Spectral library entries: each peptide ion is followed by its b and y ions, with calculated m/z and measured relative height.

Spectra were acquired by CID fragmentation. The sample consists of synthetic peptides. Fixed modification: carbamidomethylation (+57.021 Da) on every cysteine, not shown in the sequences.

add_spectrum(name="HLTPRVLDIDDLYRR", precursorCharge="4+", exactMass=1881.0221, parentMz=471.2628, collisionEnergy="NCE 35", moz=np.array([582.328, 304.187, 544.634, 361.701, 638.338, 251.150, 580.825, 475.756, 639.346, 569.977, 533.270, 510.951, 175.119, 352.198, 589.812, 303.180, 494.283, 523.311, 247.645, 409.256, 419.214, 478.600, 331.220, 694.880, 776.412, 449.251, 605.352, 166.114, 722.394, 765.923, 466.769, 932.531, 463.589, 426.566, 817.504, 704.420, 235.478, 273.173, 225.129, 387.552, 317.507, 1045.615, 202.455, 311.515, 950.505, 279.812, 837.421, 1275.669, 203.127, 517.944, 1388.753, 1160.642]), relInt=np.array([10000, 9546, 9053, 6816, 5244, 2822, 2443, 2256, 1377, 1102, 877, 779, 552, 490, 437, 405, 327, 260, 254, 214, 205, 199, 175, 165, 107, 107, 78, 66, 62, 46, 43, 42, 39, 34, 29, 24, 23, 21, 19, 18, 17, 16, 15, 9, 8, 7, 5, 4, 4, 4, 3, 2]), ann=["y14+++", "y4++", "y13+++", "y5++", "b11++", "b2", "b10++", "y7++", "y10++", "b14+++", "y8++", "y12+++", "y1", "b3", "y9++", "b5++", "y3", "b9++", "y3++", "b7++", "y6++", "y11+++", "y2", "b12++", "b13++", "b4", "b5", "y2++", "y5", "y12++", "b8++", "b8", "b12+++", "y10+++", "b7", "b6", "b6+++", "b7+++", "b4++", "b10+++", "y7+++", "b9", "b5+++", "b8+++", "y7", "y6+++", "y6", "b11", "y4+++", "b13+++", "b12", "b10"])

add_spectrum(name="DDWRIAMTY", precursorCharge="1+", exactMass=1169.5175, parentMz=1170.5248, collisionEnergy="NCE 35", moz=np.array([940.471, 989.451, 1055.498, 573.242, 598.291, 888.403, 754.392, 686.326, 757.363, 417.140, 485.206, 414.169]), relInt=np.array([10000, 859, 832, 107, 102, 71, 50, 48, 27, 21, 5, 3]), ann=["y7", "b8", "y8", "b4", "y5", "b7", "y6", "b5", "b6", "b3", "y4", "y3"])

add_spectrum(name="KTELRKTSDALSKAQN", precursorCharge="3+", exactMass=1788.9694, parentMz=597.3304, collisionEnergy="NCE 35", moz=np.array([831.444, 547.283, 530.293, 731.405, 765.436, 756.473, 716.399, 829.465, 780.921, 665.870, 565.812, 622.354, 660.367, 729.917, 472.780, 933.464, 378.740, 460.251, 517.759, 659.857, 581.807, 628.378, 846.432, 261.119, 429.264, 332.156, 359.193, 1034.511, 230.150, 1059.579, 1330.733, 857.520, 274.145, 467.235, 1243.700, 1130.616, 1162.606, 944.552, 330.687, 366.206, 180.100, 1458.828]), relInt=np.array([10000, 4221, 3118, 2949, 2299, 2277, 1930, 1830, 1735, 1716, 1611, 1541, 1315, 1020, 488, 452, 421, 420, 405, 363, 352, 335, 329, 269, 230, 227, 189, 159, 151, 80, 72, 68, 64, 54, 54, 45, 39, 30, 24, 24, 11, 3]), ann=["y15++", "y5", "b9++", "y7", "b14++", "b6", "y13++", "b15++", "y14++", "b12++", "b10++", "b11++", "y6", "b13++", "b8++", "y9", "b6++", "y4", "y10++", "y12++", "y11++", "b5", "y8", "y2", "b7++", "y3", "b3", "y10", "b2", "b9", "b12", "b7", "y5++", "y9++", "b11", "b10", "y11", "b8", "y6++", "y7++", "b3++", "b13"])

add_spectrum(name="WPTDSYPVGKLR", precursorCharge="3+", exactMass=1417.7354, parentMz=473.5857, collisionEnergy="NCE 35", moz=np.array([616.835, 416.756, 517.785, 568.309, 460.272, 335.224, 572.388, 284.139, 669.441, 587.246, 175.119, 750.309, 288.203, 500.214, 566.277, 237.163, 473.319, 385.187, 832.504, 919.536, 208.653, 946.430, 847.362, 1034.563]), relInt=np.array([10000, 6362, 4001, 3435, 3069, 2429, 1210, 1004, 715, 709, 686, 615, 511, 348, 322, 318, 150, 145, 118, 92, 78, 75, 29, 28]), ann=["y11++", "y7++", "y9++", "y10++", "y8++", "y6++", "y5", "b2", "y6", "b5", "y1", "b6", "y2", "b4", "b10++", "y4++", "y4", "b3", "y7", "y8", "y3++", "b8", "b7", "y9"])

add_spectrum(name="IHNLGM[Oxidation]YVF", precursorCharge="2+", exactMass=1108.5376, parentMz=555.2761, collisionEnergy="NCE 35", moz=np.array([472.737, 944.466, 423.202, 845.397, 682.334, 166.086, 265.155, 428.218, 478.277, 535.299, 632.275, 859.402, 251.150, 365.193, 745.359, 575.253, 341.671, 268.153]), relInt=np.array([10000, 2898, 2146, 2115, 993, 634, 389, 358, 284, 190, 140, 113, 106, 83, 70, 57, 44, 10]), ann=["b8++", "b8", "b7++", "b7", "b6", "y1", "y2", "y3", "b4", "b5", "y5", "y7", "b2", "b3", "y6", "y4", "b6++", "b5++"])

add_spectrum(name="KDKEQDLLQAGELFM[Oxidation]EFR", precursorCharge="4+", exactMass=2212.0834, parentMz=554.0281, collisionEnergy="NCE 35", moz=np.array([678.834, 678.344, 735.376, 734.886, 745.334, 598.265, 808.420, 451.230, 680.331, 539.282, 858.418, 585.312, 322.187, 613.822, 452.565, 946.459, 485.764, 494.234, 881.938, 622.292, 175.119, 522.745, 629.325, 744.352, 987.460, 501.267, 657.328, 857.436, 372.224, 372.680, 970.520, 695.670, 558.263, 226.119, 1044.482, 244.129, 324.178, 792.890, 315.166, 1115.519, 1098.579, 186.616, 251.137, 985.488, 921.441, 286.484, 1226.638, 210.447, 549.793, 1169.616, 1243.578, 161.597]), relInt=np.array([10000, 8208, 7876, 5215, 4800, 4058, 2229, 1641, 1235, 1182, 906, 892, 853, 793, 759, 637, 557, 407, 392, 283, 230, 219, 193, 179, 144, 144, 123, 112, 86, 86, 82, 77, 74, 67, 57, 54, 40, 37, 30, 29, 18, 18, 15, 14, 13, 13, 9, 8, 3, 1, 1, 1]), ann=["y11++", "b12++", "y12++", "b13++", "y5", "y4", "b14++", "y3", "b17+++", "b14+++", "y6", "b10++", "y2", "b11++", "b12+++", "b16++", "b8++", "y7++", "b15++", "y10++", "y1", "y8++", "b5", "b6", "y7", "b4", "y16+++", "b7", "b3", "b6++", "b8", "y17+++", "y9++", "y3++", "y8", "b2", "b8+++", "y13++", "b5++", "y9", "b9", "b3++", "b4++", "y16++", "y15++", "b7+++", "b11", "b5+++", "b9++", "b10", "y10", "y2++"])

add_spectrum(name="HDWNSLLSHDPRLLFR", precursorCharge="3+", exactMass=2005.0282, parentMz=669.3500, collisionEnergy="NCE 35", moz=np.array([401.258, 1205.533, 877.478, 934.992, 801.509, 627.359, 603.270, 548.355, 953.448, 727.417, 570.817, 784.439, 253.093, 916.466, 916.536, 545.757, 553.215, 753.331, 866.416, 842.931, 527.301, 704.457, 435.271, 1090.506, 786.389, 322.187, 377.169, 277.111, 439.172, 477.227, 729.847, 1053.595, 218.139, 1140.627, 320.627, 274.681, 220.090, 1253.711]), relInt=np.array([10000, 2896, 2622, 1777, 977, 712, 617, 573, 547, 402, 352, 320, 319, 273, 273, 255, 239, 236, 231, 196, 174, 161, 156, 133, 109, 104, 83, 81, 79, 77, 71, 45, 41, 38, 35, 33, 12, 8]), ann=["y6++", "b10", "y14++", "y15++", "y6", "y10++", "b10++", "y4", "b8", "y12++", "y9++", "y13++", "b2", "b15++", "y7", "b9++", "b4", "b6", "b7", "b14++", "y8++", "y5", "y3", "b9", "b13++", "y2", "b6++", "b4++", "b3", "b8++", "b12++", "y8", "y3++", "y9", "b5++", "y4++", "b3++", "y10"])

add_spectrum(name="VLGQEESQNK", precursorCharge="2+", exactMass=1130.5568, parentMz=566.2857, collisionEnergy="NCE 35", moz=np.array([919.412, 734.332, 516.751, 213.160, 605.289, 476.246, 460.209, 527.282, 656.325, 398.240, 871.416, 862.390, 261.156, 985.458, 1032.496, 270.181, 389.214, 743.357, 431.699, 303.148, 367.669]), relInt=np.array([10000, 2620, 1748, 1655, 1595, 1487, 1320, 908, 692, 668, 545, 494, 417, 348, 278, 248, 245, 153, 139, 31, 8]), ann=["y8", "y6", "y9++", "b2", "y5", "y4", "y8++", "b5", "b6", "b4", "b8", "y7", "y2", "b9", "y9", "b3", "y3", "b7", "y7++", "y5++", "y6++"])

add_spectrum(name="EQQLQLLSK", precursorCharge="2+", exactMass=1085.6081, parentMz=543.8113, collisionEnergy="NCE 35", moz=np.array([588.372, 460.313, 234.145, 701.456, 347.229, 829.514, 415.261, 853.478, 258.108, 351.231, 940.510, 499.251, 740.394, 627.310, 386.167, 479.290, 957.573, 147.113]), relInt=np.array([10000, 9331, 5342, 4260, 3528, 3142, 2168, 877, 420, 375, 300, 294, 272, 245, 149, 135, 23, 6]), ann=["y5", "y4", "y2", "y6", "y3", "y7", "y7++", "b7", "b2", "y6++", "b8", "b4", "b6", "b5", "b3", "y8++", "y8", "y1"])

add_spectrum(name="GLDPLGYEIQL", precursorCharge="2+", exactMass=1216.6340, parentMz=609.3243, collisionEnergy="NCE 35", moz=np.array([716.361, 502.287, 496.277, 845.404, 553.298, 932.509, 722.372, 1086.547, 958.488, 373.245, 260.160, 665.350, 286.140, 835.456, 383.193]), relInt=np.array([10000, 8013, 2549, 1666, 1609, 1451, 1362, 1301, 1080, 1011, 931, 834, 602, 284, 236]), ann=["b7", "y4", "b5", "b8", "b6", "y8", "y6", "b10", "b9", "y3", "y2", "y5", "b3", "y7", "b4"])

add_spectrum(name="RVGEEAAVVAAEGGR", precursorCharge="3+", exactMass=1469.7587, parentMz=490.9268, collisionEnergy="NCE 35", moz=np.array([456.251, 591.809, 527.288, 289.162, 560.279, 418.204, 406.717, 442.241, 812.426, 659.347, 620.320, 415.230, 330.177, 357.182, 713.358, 642.321, 648.831, 379.711, 571.283, 232.140, 175.119, 911.495, 280.643, 286.145, 313.198, 608.302, 515.270, 245.124, 758.416, 256.177, 157.103, 982.532, 1215.596]), relInt=np.array([10000, 7295, 6509, 6284, 5093, 4827, 4819, 3296, 2510, 2271, 2249, 2139, 1790, 1460, 1447, 1157, 1100, 1049, 983, 962, 814, 691, 604, 566, 461, 410, 367, 364, 309, 262, 218, 118, 12]), ann=["b9++", "b12++", "b11++", "y3", "y6", "y4", "b8++", "b4", "b8", "y7", "b13++", "y9++", "y7++", "b7++", "b7", "b6", "b14++", "y8++", "b5", "y2", "y1", "b9", "y6++", "b5++", "b3", "y13++", "y11++", "y5++", "y8", "b2", "b3++", "b10", "y13"])